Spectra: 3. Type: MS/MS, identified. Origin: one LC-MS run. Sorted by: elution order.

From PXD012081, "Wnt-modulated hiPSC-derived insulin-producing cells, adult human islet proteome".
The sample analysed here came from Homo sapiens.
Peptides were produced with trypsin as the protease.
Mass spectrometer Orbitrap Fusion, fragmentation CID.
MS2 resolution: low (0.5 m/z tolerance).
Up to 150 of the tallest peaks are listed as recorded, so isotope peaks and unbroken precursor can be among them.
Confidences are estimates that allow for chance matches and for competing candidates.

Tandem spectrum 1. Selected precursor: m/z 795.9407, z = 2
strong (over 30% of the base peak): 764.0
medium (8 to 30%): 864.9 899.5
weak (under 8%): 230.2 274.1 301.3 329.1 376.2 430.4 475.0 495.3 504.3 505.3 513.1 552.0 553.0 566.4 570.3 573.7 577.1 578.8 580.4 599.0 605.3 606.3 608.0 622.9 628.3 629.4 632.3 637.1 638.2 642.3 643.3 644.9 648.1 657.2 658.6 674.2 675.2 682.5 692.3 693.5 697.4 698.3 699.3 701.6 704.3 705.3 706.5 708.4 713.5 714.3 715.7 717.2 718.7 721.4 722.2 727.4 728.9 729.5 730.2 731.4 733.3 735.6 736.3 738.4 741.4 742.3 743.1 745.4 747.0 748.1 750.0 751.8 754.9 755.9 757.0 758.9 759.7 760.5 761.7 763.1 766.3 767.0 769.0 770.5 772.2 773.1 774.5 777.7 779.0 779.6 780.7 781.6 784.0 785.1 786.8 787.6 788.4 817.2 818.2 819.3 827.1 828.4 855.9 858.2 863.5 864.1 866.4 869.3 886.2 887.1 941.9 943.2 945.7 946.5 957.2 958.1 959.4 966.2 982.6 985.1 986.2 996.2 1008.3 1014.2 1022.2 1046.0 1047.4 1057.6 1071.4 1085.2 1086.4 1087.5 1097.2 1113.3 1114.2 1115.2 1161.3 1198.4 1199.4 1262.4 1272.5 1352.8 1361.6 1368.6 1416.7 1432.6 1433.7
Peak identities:
- 692.3: b4
- 786.8: p-H2O(2+)
- 828.4: y8
- 899.5: y9
Candidate peptides: {"[TMT6plex]-VTM[Oxidation]DAPVSSVALR": "90%"}
PTMs: a TMT 6/10/11-plex tag on the N-terminus and oxidation on M3
Formula: C65[13C]4H120N17[15N]O22S
Theoretical neutral mass: 1589.8650 Da
Order taken from the database: V1-D4, P6-R13

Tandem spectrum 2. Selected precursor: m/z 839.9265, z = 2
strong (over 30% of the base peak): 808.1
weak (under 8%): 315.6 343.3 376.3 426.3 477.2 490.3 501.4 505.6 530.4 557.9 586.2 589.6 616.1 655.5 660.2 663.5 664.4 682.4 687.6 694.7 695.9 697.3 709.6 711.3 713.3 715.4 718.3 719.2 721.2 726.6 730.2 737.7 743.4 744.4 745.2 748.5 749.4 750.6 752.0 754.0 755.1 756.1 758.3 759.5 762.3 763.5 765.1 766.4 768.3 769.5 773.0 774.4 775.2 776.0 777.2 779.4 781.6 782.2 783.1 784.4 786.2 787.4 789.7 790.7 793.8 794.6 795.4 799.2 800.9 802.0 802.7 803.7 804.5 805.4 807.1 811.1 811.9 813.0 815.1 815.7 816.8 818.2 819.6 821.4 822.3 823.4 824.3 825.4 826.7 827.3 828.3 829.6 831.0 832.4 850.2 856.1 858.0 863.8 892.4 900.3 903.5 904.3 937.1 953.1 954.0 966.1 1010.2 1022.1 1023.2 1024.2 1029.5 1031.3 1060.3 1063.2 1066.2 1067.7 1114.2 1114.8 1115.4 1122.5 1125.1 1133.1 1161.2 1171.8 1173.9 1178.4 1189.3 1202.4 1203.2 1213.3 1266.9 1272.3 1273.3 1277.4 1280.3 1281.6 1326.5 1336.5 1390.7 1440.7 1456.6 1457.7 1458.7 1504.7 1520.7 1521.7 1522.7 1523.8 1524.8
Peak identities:
- 501.4: y4
- 831.0: p-H2O(2+)
- 1178.4: b8
Candidate peptides: {"[TMT6plex]-LM[Oxidation]C[Carbamidomethyl]ELGNDVINR": "90%"}
PTMs: a TMT 6/10/11-plex tag on the N-terminus, oxidation on M2 and carbamidomethylation on C3
Formula: C66[13C]4H120N19[15N]O23S2
Theoretical neutral mass: 1677.8381 Da
Order taken from the database: L1-D8, V9-R12

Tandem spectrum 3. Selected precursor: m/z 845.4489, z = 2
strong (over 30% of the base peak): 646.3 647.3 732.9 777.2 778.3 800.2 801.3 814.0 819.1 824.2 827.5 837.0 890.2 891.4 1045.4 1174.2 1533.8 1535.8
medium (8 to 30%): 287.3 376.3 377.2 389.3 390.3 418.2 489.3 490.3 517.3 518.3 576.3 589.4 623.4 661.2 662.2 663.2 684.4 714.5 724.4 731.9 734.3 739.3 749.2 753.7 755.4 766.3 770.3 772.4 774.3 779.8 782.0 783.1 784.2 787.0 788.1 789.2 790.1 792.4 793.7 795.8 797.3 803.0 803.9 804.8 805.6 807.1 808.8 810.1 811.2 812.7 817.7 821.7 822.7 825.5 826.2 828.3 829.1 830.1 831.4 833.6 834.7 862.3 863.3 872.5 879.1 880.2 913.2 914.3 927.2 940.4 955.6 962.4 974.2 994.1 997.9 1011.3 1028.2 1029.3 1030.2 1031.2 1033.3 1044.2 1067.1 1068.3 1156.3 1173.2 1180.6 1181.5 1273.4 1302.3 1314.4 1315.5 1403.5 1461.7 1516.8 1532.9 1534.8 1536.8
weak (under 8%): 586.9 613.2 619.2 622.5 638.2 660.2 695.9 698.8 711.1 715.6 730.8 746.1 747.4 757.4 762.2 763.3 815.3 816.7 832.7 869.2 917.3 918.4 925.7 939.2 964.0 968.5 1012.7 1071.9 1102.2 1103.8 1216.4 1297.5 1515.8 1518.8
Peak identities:
- 418.2: b2
- 489.3: a3
- 517.3: b3
- 646.3: b4
- 749.2: a5
- 777.2: b5
- 800.2: y7
- 890.2: b6
- 913.2: y8
- 1403.5: y12
- 1515.8: b12
Candidate peptides: {"[TMT6plex]-GMVEMIPNAETLR": "99%"}
PTMs: a TMT 6/10/11-plex tag on the N-terminus
Formula: C69[13C]4H125N18[15N]O22S2
Theoretical neutral mass: 1688.8793 Da
Order taken from the database: P7-L12